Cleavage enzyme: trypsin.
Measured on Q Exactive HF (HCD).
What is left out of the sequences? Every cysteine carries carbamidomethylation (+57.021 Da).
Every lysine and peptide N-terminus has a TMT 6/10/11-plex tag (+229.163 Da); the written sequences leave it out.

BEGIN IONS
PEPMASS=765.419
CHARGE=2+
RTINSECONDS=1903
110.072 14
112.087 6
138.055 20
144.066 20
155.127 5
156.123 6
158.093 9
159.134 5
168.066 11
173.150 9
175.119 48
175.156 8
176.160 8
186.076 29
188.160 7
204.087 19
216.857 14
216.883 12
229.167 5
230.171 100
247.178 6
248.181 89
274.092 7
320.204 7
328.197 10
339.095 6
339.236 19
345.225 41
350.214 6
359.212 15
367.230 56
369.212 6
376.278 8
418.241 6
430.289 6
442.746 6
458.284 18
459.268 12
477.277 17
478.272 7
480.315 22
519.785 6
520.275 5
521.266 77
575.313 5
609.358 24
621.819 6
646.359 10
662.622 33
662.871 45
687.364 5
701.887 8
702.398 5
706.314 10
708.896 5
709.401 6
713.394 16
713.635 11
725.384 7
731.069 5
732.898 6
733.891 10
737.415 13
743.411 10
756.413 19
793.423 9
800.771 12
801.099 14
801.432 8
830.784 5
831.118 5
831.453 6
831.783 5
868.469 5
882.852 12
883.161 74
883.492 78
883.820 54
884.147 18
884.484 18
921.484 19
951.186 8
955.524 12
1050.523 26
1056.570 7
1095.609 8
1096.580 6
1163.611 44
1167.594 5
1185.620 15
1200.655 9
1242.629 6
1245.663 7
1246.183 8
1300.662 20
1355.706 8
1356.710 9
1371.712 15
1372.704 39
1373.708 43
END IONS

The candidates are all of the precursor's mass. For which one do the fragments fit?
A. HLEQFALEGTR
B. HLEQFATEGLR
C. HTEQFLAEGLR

Answer: B

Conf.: almost certain, 99%
Peaks accounted for: 175.119 is y(1) +R | 345.225 is y(3) +GL | 575.313 is y(5) +TE | 646.359 is y(6) +A | 793.423 is y(7) +F | 921.484 is y(8) +Q | 1050.523 is y(9) +E | 1163.611 is y(10) +L | 367.230 is b(1) +H | 480.315 is b(2) +L | 609.358 is b(3) +E | 737.415 is b(4) +Q | 884.484 is b(5) +F | 442.746 is b(5)++ | 955.524 is b(6) +A | 478.272 is b(6)++ | 1056.570 is b(7) +T | 1185.620 is b(8) +E | 1242.629 is b(9) +G | 621.819 is b(9)++ | 1355.706 is b(10) +L | 158.093 is y(1)-NH3 | 328.197 is y(3)-NH3 | 519.785 is b(7)-H2O++ | 520.275 is b(7)-NH3++ | 1167.594 is b(8)-H2O | 339.236 is a(1) | 756.413 is precursor-H2O++ | 110.072 is imm. H | 112.087 is imm. R-NH3 | 230.171 is whole tag | 1356.710 is b(10) M+1